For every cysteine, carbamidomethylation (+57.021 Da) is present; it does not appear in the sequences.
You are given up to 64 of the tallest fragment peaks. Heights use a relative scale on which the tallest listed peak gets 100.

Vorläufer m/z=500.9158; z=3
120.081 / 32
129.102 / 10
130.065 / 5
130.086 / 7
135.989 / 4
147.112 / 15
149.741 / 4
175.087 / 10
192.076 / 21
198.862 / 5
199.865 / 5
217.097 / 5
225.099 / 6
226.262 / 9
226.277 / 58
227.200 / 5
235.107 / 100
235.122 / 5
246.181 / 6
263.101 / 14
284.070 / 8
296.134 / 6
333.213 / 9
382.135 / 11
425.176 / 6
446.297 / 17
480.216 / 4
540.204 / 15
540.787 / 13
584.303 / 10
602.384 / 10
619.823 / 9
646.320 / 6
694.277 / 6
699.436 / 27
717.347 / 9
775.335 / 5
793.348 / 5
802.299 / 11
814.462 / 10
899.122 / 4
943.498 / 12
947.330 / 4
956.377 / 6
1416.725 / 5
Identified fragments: 147.112 = y1; 246.181 = y2; 333.213 = y3; 446.297 = y4; 602.384 = y6; 699.436 = y7; 814.462 = y8; 943.498 = y9; 540.787 = y10++; 584.303 = y11++; 619.823 = y12++; 263.101 = b2; 802.299 = b7; 956.377 = b9; 129.102 = y1-H2O; 130.086 = y1-NH3; 235.107 = a2; 225.099 = int. SH; 296.134 = int. ASH; 382.135 = int. HED; 425.176 = int. ASHE; 120.081 = F immonium
Candidates, best first:
  DFASHEDPGVLSVK, 99%
Chemical formula: C66H101N17O23
Calculated monoisotopic mass: 1499.7256 Da
Precursor error: -0.0 ppm
Matched intensity: 62%
Cleavages seen: 12 of 13
Taxon: Chlamydomonas reinhardtii
Measured neutral mass: 1499.726 Da

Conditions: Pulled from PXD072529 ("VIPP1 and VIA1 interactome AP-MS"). Organisms in this study: Synechocystis sp. PCC 6803 and Chlamydomonas reinhardtii. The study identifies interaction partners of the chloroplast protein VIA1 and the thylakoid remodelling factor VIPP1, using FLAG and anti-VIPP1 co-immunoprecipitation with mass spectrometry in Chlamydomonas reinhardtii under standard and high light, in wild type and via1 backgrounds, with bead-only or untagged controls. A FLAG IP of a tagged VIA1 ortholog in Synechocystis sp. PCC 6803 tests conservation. Recorded for this sample: extract: co-immunoprecipitation eluate, in-gel trypsin digest. Protease: trypsin. Tandem mass spectra were obtained by HCD.